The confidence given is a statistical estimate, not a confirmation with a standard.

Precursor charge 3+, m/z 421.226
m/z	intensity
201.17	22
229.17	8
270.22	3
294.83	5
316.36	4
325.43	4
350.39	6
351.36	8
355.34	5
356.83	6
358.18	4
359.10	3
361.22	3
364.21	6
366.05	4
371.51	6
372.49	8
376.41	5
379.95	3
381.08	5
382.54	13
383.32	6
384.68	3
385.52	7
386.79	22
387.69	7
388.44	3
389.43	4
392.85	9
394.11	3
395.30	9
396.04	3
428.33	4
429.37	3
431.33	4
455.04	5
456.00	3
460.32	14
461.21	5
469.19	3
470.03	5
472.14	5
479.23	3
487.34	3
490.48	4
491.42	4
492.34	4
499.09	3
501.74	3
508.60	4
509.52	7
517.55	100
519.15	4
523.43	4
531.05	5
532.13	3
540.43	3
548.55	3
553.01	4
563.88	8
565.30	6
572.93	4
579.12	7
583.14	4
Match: DLNFALEGRAR
Reliability: 99%
Formula: C54H88N18O17
Theoretical neutral mass: 1260.6575 Da
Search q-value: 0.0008
Peak annotations: y9++ = 517.55, a2 = 201.17, y7++ = 386.79, y8++ = 460.32

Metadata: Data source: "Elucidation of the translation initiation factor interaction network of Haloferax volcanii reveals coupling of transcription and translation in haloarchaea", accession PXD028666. Source organism: Haloferax volcanii. Sample conditions: material: cytoplasmic extract, nickel affinity eluate; extract: His6-tag co-affinity isolation, tryptic digest. Proteins were digested with trypsin. Spectra from LTQ Orbitrap Velos, fragmentation method CID. The fragment scans are low resolution (about ±0.5 m/z).